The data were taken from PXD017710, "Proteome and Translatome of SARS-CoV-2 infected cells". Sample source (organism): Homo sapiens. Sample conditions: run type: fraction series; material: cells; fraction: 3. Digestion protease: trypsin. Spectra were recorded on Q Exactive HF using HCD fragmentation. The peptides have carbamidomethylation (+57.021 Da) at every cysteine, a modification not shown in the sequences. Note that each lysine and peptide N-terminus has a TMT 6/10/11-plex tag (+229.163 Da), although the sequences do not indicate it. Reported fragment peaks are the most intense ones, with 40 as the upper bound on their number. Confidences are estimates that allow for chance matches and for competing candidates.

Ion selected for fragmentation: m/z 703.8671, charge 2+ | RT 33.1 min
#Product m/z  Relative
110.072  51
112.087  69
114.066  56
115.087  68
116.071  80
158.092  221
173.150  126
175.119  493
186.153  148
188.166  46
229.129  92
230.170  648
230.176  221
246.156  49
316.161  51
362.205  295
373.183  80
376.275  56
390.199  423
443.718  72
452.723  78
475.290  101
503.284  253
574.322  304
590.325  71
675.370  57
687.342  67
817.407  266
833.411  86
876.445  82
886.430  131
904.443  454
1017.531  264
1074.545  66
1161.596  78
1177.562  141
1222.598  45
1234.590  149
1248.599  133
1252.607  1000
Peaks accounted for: 112.087 (R-NH3 immonium), 158.092 (y1-NH3+), 175.119 (y1+), 229.129 (y2-NH3+), 230.170 (cleaved tag), 246.156 (y2+), 316.161 (y3-NH3+), 362.205 (a1+), 373.183 (y4-NH3+), 390.199 (b1+), 443.718 (y9-H2O++), 452.723 (y9++), 475.290 (a2+), 503.284 (b2+), 574.322 (b3+), 590.325 (y6+), 687.342 (y7-NH3+), 817.407 (b5+), 833.411 (y8+), 876.445 (a6+), 886.430 (b6-H2O+), 904.443 (b6+), 1017.531 (b7+), 1074.545 (b8+)
Putative peptide: CLAENSLGSAR - confident
Modified residues: only the fixed ones
Molecular formula: C54[13C]4H100N17[15N]O20S
Monoisotopic mass: 1405.7187 Da
Precursor mass error: +0.7 ppm
Bond coverage: 9 of 10
Source protein: Neural cell adhesion molecule L1 (L1CAM, P32004)
Location: 312-322
Order not shown by the fragments: E4-N5